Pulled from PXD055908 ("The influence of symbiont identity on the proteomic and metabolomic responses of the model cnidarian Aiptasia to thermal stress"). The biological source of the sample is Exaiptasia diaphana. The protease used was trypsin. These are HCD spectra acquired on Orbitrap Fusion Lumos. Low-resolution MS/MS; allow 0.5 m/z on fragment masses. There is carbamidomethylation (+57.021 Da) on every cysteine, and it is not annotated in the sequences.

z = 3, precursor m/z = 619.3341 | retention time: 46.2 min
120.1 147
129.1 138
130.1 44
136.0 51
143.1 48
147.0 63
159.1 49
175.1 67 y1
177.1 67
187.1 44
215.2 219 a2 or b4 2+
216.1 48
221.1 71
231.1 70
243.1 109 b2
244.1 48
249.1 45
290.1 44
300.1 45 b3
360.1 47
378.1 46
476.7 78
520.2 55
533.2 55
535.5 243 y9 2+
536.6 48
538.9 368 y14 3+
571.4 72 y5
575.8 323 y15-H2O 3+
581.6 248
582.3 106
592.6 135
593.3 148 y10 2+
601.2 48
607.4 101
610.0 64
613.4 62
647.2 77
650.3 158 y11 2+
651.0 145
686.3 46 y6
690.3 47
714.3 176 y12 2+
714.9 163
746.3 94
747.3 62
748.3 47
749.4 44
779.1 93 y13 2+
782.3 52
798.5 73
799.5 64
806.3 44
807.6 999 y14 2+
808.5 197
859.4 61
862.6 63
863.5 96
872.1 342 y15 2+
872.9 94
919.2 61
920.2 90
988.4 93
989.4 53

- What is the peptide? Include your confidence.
  LEGEKDDINRDLLVAR, probability 99%